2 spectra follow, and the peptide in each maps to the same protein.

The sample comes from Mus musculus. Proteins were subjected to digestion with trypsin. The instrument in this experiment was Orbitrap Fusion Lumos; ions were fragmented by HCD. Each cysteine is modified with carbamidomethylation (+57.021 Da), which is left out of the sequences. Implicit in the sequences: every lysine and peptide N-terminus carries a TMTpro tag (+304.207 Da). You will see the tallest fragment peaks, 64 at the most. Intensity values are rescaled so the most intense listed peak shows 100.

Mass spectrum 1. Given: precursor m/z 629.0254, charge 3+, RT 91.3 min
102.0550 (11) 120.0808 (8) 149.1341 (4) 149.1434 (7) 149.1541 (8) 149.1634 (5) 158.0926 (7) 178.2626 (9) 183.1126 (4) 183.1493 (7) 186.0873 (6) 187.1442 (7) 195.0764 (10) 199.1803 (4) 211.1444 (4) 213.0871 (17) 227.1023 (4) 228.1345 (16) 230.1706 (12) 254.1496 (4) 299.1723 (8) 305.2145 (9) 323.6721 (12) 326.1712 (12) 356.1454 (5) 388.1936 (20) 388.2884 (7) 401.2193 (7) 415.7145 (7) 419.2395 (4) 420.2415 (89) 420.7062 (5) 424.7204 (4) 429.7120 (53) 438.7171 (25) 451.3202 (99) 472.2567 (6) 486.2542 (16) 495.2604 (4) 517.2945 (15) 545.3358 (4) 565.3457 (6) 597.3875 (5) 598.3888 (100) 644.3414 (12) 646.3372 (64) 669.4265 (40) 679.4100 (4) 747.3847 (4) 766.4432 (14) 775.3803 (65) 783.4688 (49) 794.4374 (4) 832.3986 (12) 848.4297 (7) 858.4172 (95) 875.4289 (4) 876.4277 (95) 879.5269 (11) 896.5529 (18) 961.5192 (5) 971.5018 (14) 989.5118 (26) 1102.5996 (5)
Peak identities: y1 (451.3202), y2 (598.3888), y3 (669.4265), y4 (783.4688), y5 (896.5529), b1 (420.2415), b2 (517.2945), b3 (646.3372), b4 (775.3803), b5 (876.4277), b6 (989.5118), b7 (1102.5996), y4-NH3 (766.4432), y5-NH3 (879.5269), b5-H2O (858.4172), b6-H2O (971.5018), a4 (747.3847), a5 (848.4297), a6 (961.5192), internal NA-CO (158.0926), internal NA (186.0873), internal PE (227.1023), internal LN (228.1345), internal LNA (299.1723), internal PEE (356.1454), imm. E (102.0550), imm. F (120.0808), intact tag (305.2145)
Proposed peptide: DPEETILNAFK
ID confidence: very high

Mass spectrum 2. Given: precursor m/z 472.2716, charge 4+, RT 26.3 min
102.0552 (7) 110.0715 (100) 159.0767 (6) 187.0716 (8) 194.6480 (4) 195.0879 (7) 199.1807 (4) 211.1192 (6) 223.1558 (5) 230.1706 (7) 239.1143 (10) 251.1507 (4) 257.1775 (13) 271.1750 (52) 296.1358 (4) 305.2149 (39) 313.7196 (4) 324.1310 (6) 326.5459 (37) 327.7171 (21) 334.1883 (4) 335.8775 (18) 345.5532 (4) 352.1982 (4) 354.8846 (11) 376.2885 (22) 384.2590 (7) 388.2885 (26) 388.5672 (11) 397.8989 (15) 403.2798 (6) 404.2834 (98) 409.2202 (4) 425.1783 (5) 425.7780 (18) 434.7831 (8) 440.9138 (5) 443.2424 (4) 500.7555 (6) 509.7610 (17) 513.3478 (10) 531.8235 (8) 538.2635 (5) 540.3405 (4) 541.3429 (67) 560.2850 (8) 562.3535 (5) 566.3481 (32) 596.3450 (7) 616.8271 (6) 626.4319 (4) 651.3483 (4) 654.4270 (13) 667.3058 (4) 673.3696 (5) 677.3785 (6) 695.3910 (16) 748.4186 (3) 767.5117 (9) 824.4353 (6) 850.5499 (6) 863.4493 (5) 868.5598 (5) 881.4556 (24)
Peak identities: y2 (566.3481), y3 (695.3910), y4 (824.4353), y5 (881.4556), y6²⁺ (509.7610), y7²⁺ (560.2850), y8²⁺ (616.8271), y9²⁺ (673.3696), b1 (404.2834), b2 (541.3429), b2²⁺ (271.1750), b3 (654.4270), b3²⁺ (327.7171), b4 (767.5117), b4²⁺ (384.2590), b5 (868.5598), b5²⁺ (434.7831), b6³⁺ (335.8775), b7²⁺ (531.8235), b7³⁺ (354.8846), b8²⁺ (596.3450), b8³⁺ (397.8989), b9³⁺ (440.9138), y3-H2O (677.3785), y5-H2O (863.4493), y6-H2O²⁺ (500.7555), b5-H2O (850.5499), b5-H2O²⁺ (425.7780), a1 (376.2885), a2 (513.3478), a3 (626.4319), internal GE-CO (159.0767), internal GE (187.0716), internal HG (195.0879), internal TH-CO (211.1192), internal HI-CO (223.1558), internal TH (239.1143), internal HI (251.1507), internal THG (296.1358), internal HGE (324.1310), internal ITH-H2O (334.1883), internal ITH (352.1982), internal ITHG (409.2202), internal THGE (425.1783), internal EK (562.3535), internal GEEK (748.4186), imm. E (102.0552), imm. H (110.0715), intact tag (305.2149)
Proposed peptide: VHIITHGEEKD
ID confidence: very high

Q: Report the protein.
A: Myosin regulatory light chain 2, ventricular/cardiac muscle isoform (Myl2, P51667).

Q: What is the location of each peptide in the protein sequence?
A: DPEETILNAFK (94-104), VHIITHGEEKD (156-166).

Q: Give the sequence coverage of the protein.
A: Coverage 13% (22/166 residues).